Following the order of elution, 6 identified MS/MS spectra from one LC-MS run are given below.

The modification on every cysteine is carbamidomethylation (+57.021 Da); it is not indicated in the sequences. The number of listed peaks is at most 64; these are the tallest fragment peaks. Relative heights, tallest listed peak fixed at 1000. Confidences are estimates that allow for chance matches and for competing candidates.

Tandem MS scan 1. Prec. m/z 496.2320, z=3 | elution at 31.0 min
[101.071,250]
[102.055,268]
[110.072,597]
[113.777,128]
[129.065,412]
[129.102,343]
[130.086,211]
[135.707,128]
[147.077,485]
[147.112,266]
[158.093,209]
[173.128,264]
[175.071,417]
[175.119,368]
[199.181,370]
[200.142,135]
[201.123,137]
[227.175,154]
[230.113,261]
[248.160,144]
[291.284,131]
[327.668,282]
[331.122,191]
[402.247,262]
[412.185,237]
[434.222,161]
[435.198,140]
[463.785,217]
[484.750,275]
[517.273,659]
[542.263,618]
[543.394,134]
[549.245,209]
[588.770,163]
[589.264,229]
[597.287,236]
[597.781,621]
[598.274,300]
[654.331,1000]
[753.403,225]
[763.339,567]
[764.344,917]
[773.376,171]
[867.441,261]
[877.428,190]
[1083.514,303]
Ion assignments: imm(Q) (101.071) | imm(H) (110.072) | a2 (147.077) | y1-NH3 (158.093) | b2 (175.071) | y1 (175.119) | int. TQ (230.113) | y5++ (327.668) | int. DTN (331.122) | y3 (402.247) | y7++ (434.222) | y8++ (484.750) | y4 (517.273) | y9++ (542.263) | y10-H2O++ (597.287) | y10-NH3++ (597.781) | y5 (654.331) | y6 (753.403) | y7 (867.441) | y9 (1083.514)
Leading candidate: SSTQDTNVHDNLR - very high, 99%

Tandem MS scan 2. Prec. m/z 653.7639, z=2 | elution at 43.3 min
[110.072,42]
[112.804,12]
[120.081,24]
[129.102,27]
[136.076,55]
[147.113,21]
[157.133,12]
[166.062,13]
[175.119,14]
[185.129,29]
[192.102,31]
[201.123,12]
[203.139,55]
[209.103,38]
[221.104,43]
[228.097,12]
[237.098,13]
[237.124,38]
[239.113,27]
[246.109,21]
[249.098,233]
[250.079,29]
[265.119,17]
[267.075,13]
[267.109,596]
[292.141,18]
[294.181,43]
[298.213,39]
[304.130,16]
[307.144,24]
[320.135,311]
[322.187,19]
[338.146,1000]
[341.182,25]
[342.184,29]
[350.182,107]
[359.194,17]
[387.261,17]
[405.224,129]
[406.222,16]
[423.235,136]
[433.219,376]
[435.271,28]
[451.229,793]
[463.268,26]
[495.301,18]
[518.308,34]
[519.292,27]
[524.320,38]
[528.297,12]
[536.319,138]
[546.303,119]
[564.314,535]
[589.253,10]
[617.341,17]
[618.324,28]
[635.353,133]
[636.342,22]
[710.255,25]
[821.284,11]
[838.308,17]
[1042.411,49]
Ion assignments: imm(F) (120.081) | y1-H2O (129.102) | imm(Y) (136.076) | y1 (147.113) | a2 (237.124) | b2 (265.119) | b3-H2O (304.130) | y2 (307.144) | y5 (710.255) | y6-NH3 (821.284) | y8 (1042.411)
Leading candidate: YTGFQCQDCK - high, 90%

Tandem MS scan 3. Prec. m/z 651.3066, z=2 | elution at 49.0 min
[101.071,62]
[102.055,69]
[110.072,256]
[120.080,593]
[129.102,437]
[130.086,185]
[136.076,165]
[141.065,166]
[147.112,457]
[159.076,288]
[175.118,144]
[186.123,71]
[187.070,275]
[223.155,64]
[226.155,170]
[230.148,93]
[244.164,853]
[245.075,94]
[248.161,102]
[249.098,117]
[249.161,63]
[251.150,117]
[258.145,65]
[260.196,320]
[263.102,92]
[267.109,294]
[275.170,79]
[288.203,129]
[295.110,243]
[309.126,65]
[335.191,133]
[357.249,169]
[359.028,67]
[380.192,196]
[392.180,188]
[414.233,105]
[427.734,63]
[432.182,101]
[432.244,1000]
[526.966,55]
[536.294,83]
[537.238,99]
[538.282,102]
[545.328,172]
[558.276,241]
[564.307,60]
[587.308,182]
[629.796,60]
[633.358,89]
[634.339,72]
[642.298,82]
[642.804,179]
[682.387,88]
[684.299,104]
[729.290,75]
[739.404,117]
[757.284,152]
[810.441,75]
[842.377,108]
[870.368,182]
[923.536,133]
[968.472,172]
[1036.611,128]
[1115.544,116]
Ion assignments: imm(E) (102.055) | imm(H) (110.072) | imm(F) (120.080) | y1-H2O (129.102) | y1-NH3 (130.086) | y1 (147.112) | a2 (159.076) | b2 (187.070) | int. HL-CO (223.155) | y2-H2O (230.148) | y2 (248.161) | int. HL (251.150) | int. FD (263.102) | y3 (335.191) | y4-H2O (414.233) | y4 (432.244) | y5 (545.328) | y10++ (558.276) | p-H2O++ (642.298) | y6 (682.387) | a7 (729.290) | y7 (739.404) | b7 (757.284) | a8 (842.377) | b8 (870.368) | y9 (968.472) | y10 (1115.544)
Leading candidate: GEFDNGHLPSTK - very high, 99%

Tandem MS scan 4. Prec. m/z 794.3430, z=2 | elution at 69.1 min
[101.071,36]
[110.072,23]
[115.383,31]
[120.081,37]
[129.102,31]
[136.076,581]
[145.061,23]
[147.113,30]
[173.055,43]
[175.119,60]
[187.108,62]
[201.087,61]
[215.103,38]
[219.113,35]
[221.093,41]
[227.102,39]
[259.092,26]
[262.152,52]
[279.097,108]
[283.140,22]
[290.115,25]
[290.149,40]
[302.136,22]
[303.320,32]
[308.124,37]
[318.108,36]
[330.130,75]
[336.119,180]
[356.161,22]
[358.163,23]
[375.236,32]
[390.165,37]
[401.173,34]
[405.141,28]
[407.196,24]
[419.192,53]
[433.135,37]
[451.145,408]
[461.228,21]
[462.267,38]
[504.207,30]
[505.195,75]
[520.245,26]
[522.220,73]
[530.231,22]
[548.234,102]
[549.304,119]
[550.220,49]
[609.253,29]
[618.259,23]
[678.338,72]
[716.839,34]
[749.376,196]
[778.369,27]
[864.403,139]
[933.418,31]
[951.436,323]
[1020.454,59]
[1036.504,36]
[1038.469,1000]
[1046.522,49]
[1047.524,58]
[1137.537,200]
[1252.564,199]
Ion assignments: imm(Y) (136.076) | a2 (145.061) | b2 (173.055) | y1 (175.119) | int. VS (187.108) | int. AE (201.087) | int. DV (215.103) | int. GY (221.093) | y2 (262.152) | int. YD (279.097) | int. DVS (302.136) | a3 (308.124) | b3-H2O (318.108) | b3 (336.119) | y3 (375.236) | b4-H2O (433.135) | b4 (451.145) | y4 (462.267) | a5 (522.220) | y5 (549.304) | b5 (550.220) | y6 (678.338) | y7 (749.376) | y8 (864.403) | y9-H2O (933.418) | y9 (951.436) | y10-H2O (1020.454) | y10 (1038.469) | y11 (1137.537) | y12 (1252.564)
Leading candidate: DGYDVSSDAESSISR - very high, 99%

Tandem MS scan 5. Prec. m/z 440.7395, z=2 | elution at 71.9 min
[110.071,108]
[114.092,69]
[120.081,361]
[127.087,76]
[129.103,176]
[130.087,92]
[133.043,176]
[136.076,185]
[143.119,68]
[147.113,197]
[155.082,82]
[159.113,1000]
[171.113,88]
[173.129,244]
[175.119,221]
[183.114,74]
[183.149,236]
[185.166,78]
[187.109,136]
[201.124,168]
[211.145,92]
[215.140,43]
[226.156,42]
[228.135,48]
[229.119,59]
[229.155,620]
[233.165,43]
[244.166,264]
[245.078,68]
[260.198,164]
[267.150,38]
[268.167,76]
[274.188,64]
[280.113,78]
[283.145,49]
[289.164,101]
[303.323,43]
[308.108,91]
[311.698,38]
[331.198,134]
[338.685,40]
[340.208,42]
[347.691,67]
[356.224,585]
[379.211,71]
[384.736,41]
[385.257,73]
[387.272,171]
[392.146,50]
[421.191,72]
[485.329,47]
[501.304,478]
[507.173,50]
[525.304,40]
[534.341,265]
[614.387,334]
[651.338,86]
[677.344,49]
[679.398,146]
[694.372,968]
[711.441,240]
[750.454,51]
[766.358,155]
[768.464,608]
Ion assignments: imm(F) (120.081) | imm(C(cam)) (133.043) | a2 (159.113) | y1 (175.119) | b2 (187.109) | y2 (274.188) | y5++ (347.691) | y3 (387.272) | int. CFL (421.191) | y4 (534.341) | y5-NH3 (677.344) | y5 (694.372)
Leading candidate: SVCFLVR - high, 95%

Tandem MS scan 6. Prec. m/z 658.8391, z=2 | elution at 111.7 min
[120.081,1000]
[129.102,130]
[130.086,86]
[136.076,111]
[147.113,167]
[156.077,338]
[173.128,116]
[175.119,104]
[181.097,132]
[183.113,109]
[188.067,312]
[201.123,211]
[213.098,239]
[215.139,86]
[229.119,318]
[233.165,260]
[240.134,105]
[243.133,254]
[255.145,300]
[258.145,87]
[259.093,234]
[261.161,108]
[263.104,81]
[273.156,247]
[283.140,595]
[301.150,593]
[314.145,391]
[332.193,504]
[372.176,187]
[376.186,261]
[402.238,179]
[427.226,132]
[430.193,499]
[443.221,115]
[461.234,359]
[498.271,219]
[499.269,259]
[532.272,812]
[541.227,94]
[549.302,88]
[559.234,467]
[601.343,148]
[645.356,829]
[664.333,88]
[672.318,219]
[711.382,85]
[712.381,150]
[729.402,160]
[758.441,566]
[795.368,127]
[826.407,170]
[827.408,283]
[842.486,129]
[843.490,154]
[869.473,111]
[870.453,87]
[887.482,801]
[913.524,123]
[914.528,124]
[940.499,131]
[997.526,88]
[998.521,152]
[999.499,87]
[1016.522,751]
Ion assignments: y1 (175.119) | int. ATQ-H2O (283.140) | int. ATQ (301.150) | b4 (430.193) | y8-H2O++ (499.269) | y4 (532.272) | b5-H2O (541.227) | b5 (559.234) | y5 (645.356) | b6 (672.318) | y6 (758.441) | y7-H2O (869.473) | y7-NH3 (870.453) | y7 (887.482) | y8-H2O (997.526) | y8-NH3 (998.521)
Leading candidate: EATQELIEDLR - very high, 99%
Probably mixed in: IFGGSQIENLALQNIQAR [z=3] - b2 (261.161) | y5 (601.343) | y6 (729.402) | y7 (842.486) | y8 (913.524)

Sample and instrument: The protein sample was treated with trypsin for digestion. How were the ions fragmented? By HCD.